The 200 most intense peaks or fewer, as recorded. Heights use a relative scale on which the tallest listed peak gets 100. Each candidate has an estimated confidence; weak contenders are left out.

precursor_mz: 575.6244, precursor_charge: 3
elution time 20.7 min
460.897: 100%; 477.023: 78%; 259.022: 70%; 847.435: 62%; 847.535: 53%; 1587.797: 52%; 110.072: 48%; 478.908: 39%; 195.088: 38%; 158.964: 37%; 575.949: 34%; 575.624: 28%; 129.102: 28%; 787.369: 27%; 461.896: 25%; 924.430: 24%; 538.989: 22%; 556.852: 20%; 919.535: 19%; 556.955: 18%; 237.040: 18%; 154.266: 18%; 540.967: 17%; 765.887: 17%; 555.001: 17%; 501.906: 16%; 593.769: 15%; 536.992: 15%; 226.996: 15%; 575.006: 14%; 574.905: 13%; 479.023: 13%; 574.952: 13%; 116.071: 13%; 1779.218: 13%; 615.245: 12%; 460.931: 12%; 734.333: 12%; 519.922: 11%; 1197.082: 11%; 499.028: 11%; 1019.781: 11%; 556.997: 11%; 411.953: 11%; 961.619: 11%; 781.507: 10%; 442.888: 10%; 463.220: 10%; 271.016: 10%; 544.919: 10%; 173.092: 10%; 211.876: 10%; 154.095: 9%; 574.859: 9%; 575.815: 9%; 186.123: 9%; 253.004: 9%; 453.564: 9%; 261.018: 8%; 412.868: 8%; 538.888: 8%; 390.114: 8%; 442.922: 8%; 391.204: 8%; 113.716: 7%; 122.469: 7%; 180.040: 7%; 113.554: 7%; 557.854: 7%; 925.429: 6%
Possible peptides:
1. HGPVGPAGKHGNRGETGP - highly likely
Mods: none
Monoisotopic mass: 1723.8503 Da
Cleavages seen: 7 of 17
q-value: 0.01
Protein's organism: Homo sapiens
Neutral mass: 1723.851 Da
Residues whose order the peaks leave open: P3-V4, G5-K9, G11-T16
Marked peaks: 116.07 [y(1) +P], 173.09 [y(2) +G], 787.37 [y(8)], 924.43 [y(9) +H], 765.89 [y(16)++], 1587.80 [y(17) +G], 195.09 [b(2) +HG], 391.20 [b(4) +PV], 575.62 [precursor+++], 110.07 [imm H], 925.43 [y(9) M+1]

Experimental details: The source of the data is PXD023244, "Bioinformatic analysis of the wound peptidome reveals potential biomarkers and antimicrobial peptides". Sampled organism(s): Homo sapiens. Experimental condition: material: wound fluid; method: Q Exactive HF-X, label free, data-dependent acquisition. No enzymatic digestion preceded the measurement of these peptides.